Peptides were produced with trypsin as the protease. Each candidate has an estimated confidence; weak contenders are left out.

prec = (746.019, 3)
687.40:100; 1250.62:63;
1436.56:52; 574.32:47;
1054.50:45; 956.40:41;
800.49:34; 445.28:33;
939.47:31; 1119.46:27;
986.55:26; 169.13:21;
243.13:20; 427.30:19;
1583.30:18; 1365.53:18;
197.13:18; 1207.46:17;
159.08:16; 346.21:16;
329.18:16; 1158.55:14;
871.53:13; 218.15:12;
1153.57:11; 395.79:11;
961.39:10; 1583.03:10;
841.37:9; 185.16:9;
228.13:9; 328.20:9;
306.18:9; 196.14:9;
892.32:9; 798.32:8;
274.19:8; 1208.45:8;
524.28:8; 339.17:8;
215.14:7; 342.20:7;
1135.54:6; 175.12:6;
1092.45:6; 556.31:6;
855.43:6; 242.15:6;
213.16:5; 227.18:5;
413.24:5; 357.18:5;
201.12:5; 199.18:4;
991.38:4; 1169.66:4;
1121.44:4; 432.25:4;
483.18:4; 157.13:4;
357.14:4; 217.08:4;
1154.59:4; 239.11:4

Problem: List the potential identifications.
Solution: SASEVTHEDYMDAILEVQAK (99%)

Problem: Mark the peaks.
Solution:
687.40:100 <y_6>; 1250.62:63 <?>;
1436.56:52 <b_13>; 574.32:47 <y_5>;
1054.50:45 <?>; 956.40:41 <b_9>;
800.49:34 <y_7>; 445.28:33 <y_4>;
939.47:31 <?>; 1119.46:27 <b_10>;
986.55:26 <y_9>; 169.13:21 <?>;
243.13:20 <internal-LE>; 427.30:19 <?>;
1583.30:18 <?>; 1365.53:18 <b_12>;
197.13:18 <?>; 1207.46:17 <?>;
159.08:16 <b_2>; 346.21:16 <y_3>;
329.18:16 <y_3-NH3>; 1158.55:14 <?>;
871.53:13 <y_8>; 218.15:12 <y_2>;
1153.57:11 <?>; 395.79:11 <?>;
961.39:10 <?>; 1583.03:10 <?>;
841.37:9 <b_8>; 185.16:9 <?>;
228.13:9 <internal-VQ>; 328.20:9 <y_3-H2O>;
306.18:9 <?>; 196.14:9 <?>;
892.32:9 <?>; 798.32:8 <?>;
274.19:8 <?>; 1208.45:8 <?>;
524.28:8 <?>; 339.17:8 <internal-EVQ-H2O>;
215.14:7 <internal-LE-CO>; 342.20:7 <internal-LEV>;
1135.54:6 <?>; 175.12:6 <?>;
1092.45:6 <?>; 556.31:6 <y_5-H2O>;
855.43:6 <?>; 242.15:6 <?>;
213.16:5 <?>; 227.18:5 <internal-IL>;
413.24:5 <internal-DAIL>; 357.18:5 <internal-EVQ>;
201.12:5 <y_2-NH3>; 199.18:4 <internal-IL-CO>;
991.38:4 <?>; 1169.66:4 <?>;
1121.44:4 <?>; 432.25:4 <?>;
483.18:4 <internal-THED>; 157.13:4 <?>;
357.14:4 <b_4-H2O>; 217.08:4 <internal-SE>;
1154.59:4 <?>; 239.11:4 <internal-TH>
Likely also present: QLPVDGNMITFTR, charge 2, m/z 746.39; its peaks: y_1 175.12, b_2 242.15, y_4 524.28, y_8 939.47, y_9 1054.50, y_10 1153.57, y_11 1250.62